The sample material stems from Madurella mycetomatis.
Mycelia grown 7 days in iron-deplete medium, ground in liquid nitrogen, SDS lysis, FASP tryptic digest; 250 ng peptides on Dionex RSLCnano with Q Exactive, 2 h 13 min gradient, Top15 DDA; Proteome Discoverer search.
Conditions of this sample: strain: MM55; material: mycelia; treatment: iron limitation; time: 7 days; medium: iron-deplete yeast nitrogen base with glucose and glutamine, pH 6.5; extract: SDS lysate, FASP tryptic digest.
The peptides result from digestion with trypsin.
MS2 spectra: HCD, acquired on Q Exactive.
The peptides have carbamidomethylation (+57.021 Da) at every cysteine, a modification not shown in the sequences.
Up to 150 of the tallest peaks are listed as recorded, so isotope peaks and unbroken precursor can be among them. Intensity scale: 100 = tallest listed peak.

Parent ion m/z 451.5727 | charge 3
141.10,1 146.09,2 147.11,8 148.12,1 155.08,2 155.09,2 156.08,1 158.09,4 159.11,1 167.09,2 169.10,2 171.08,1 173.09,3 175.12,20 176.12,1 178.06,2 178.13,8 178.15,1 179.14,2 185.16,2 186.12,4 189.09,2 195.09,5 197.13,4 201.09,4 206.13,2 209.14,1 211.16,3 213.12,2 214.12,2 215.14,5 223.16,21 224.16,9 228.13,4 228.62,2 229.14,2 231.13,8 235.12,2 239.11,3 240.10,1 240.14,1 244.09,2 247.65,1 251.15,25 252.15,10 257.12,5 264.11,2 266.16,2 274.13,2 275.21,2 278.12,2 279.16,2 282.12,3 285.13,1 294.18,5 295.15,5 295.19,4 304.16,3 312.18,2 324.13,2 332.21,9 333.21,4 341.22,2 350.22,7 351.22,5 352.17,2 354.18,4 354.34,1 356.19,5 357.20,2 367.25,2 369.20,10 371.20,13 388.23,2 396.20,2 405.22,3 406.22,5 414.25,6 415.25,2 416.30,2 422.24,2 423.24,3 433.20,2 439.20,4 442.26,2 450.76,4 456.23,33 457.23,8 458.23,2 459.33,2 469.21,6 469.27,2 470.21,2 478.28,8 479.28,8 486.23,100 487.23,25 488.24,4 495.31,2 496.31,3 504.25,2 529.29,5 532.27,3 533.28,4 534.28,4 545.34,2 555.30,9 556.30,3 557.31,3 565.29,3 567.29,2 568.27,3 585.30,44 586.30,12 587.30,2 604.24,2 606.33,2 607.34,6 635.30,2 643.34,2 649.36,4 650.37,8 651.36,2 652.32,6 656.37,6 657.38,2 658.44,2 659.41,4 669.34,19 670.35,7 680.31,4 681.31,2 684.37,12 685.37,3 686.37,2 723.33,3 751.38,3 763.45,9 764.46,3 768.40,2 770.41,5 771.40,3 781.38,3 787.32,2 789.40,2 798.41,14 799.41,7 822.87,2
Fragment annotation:
486.23,b4
585.30,b5
456.23,y4
487.23,b4 isotope
175.12,y1
669.34,y6
798.41,b7
371.20,b3
586.30,b5 isotope
684.37,b6
369.20,y3
555.30,y5
457.23,y4 isotope
670.35,y6 isotope
656.37,a6
652.32,y6-NH3
469.21,b4-NH3
770.41,a7
195.09,internal GH
295.15,y2-NH3
186.12,internal VN-CO
354.18,b3-NH3
439.20,y4-NH3
158.09,y1-NH3
488.24,b4 2nd isotope
685.37,b6 isotope
556.30,y5 isotope
557.31,a5
282.12,internal SGH
781.38,b7-NH3
751.38,y7-NH3
352.17,y3-NH3
587.30,b5 2nd isotope
228.62,y4²⁺
214.12,internal VN
167.09,internal GH-CO
470.21,b4-NH3 isotope
686.37,b6 2nd isotope
567.29,b5-H2O
312.18,y2
264.11,internal SGH-H2O
176.12,y1 isotope
Likeliest peptide: RVDDVVNVSGHR
Probability correct: 0.99
Modifications: none | Chemical formula: C55H93N21O19 | Monoisotopic mass: 1351.6957 Da | Precursor error: +0.5 ppm | Explained intensity: 53% | Cleavages seen: 9 of 11 | From protein: Acetyl-coenzyme A synthetase (MMYC01_200730, A0A175WGR3) | Protein's organism: Madurella mycetomatis | Observed mass: 1351.696 Da | Termini: one end was not made by the enzyme | Stretches of unproven order: R1-D3